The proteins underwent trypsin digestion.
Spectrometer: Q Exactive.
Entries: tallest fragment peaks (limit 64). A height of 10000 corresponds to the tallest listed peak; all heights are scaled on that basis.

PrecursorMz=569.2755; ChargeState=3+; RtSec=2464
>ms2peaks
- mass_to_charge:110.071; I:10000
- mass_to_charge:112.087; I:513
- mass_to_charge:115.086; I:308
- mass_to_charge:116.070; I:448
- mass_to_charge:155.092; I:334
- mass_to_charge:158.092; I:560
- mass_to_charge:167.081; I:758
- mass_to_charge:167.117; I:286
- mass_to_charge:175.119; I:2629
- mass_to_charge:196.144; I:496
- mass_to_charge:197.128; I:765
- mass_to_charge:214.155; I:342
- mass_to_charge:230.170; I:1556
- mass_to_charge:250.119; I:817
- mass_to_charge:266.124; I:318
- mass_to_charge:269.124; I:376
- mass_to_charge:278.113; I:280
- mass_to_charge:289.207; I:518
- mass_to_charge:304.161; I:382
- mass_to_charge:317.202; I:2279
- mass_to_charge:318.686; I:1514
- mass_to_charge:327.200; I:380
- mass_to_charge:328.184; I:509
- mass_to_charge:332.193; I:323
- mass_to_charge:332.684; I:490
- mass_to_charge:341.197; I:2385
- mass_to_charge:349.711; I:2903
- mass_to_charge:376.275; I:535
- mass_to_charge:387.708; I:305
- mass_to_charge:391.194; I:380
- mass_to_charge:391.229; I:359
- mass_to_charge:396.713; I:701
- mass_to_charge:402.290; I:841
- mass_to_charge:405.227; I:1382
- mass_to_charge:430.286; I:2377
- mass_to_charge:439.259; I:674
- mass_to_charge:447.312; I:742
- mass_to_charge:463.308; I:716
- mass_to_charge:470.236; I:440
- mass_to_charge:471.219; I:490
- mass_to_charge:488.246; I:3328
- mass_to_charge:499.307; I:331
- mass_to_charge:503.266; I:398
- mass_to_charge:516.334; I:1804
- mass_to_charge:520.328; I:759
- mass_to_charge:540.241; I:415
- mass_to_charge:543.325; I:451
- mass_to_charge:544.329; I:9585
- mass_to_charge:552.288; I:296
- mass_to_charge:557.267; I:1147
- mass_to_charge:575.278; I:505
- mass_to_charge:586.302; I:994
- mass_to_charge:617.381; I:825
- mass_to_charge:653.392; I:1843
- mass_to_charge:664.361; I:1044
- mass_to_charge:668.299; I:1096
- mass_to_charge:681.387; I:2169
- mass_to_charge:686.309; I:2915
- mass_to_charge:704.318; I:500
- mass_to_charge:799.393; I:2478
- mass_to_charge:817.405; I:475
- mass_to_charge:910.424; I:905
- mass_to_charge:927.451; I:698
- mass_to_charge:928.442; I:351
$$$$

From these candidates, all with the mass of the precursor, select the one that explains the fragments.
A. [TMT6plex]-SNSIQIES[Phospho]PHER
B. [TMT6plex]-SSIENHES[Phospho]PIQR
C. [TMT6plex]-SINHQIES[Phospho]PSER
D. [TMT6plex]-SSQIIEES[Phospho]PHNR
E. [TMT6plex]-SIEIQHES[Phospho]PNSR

Answer C: [TMT6plex]-SINHQIES[Phospho]PSER. The counts of b and y ions that match are 3 for A, 2 for B, 10 for C, 2 for D and 3 for E.

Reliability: 99%
Ion assignments: 110.071 immonium H | 112.087 immonium R-NH3 | 158.092 y1-NH3 | 175.119 y1 | 230.170 intact tag | 266.124 int HQ | 289.207 a1 | 304.161 y2 | 317.202 b1 | 332.193 b4-H2O^2+ | 332.684 b4-NH3^2+ | 341.197 b4^2+ | 391.194 y3 | 396.713 b5-NH3^2+ | 402.290 a2 | 405.227 b5^2+ | 430.286 b2 | 470.236 y4-H2O | 471.219 y4-NH3 | 488.246 y4 | 516.334 a3 | 544.329 b3 | 557.267 y5-H3PO4 | 653.392 a4 | 664.361 b4-NH3 | 681.387 b4 | 686.309 y6-H3PO4 | 799.393 y7-H3PO4 | 927.451 y8-H3PO4